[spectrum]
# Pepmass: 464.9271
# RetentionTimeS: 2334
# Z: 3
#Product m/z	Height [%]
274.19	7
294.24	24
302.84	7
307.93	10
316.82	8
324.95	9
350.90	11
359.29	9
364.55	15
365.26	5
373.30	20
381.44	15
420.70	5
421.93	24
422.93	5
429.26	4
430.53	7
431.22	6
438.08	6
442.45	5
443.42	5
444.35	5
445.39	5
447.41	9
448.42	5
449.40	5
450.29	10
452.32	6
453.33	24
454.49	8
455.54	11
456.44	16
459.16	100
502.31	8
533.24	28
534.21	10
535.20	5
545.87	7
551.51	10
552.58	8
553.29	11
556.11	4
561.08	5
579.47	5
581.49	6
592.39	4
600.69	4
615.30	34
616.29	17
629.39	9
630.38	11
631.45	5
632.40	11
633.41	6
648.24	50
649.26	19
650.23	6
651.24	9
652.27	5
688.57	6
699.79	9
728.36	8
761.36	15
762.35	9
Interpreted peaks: 324.95 is y5^2 | 373.30 is b8^2 | 421.93 is b9^2 | 429.26 is b4-18 | 447.41 is b4 | 450.29 is y3 | 459.16 is prec-18^3 | 533.24 is y4-18 | 534.21 is y4-18 13C | 551.51 is y4 | 630.38 is y5-18 | 648.24 is y5 | 649.26 is y5 13C
Ranked matches: {"SVYPVAGAPTFKR": "95%"}
PTMs: none | Chemical formula: C65H101N17O17 | Theoretical neutral mass: 1391.7561 Da | Precursor error: +2.4 ppm | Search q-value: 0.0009 | Protein match: Semaphorin-3D (Sema3d, Q8BH34) | Location: 430-442 | Order not fixed by the main ion series: S1-P4, V5-A8, F11-R13

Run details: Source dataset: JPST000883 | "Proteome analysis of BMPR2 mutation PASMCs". The sample derives from Mus musculus. Experimental condition: material: pulmonary artery smooth muscle cells; genotype: BMPR2 mutant, PERK conditional knockout; treatment: hypoxia. Protease for the digest: trypsin. Measurements were performed with Orbitrap Fusion ETD as the instrument. Fragment m/z values are accurate only to about 0.5.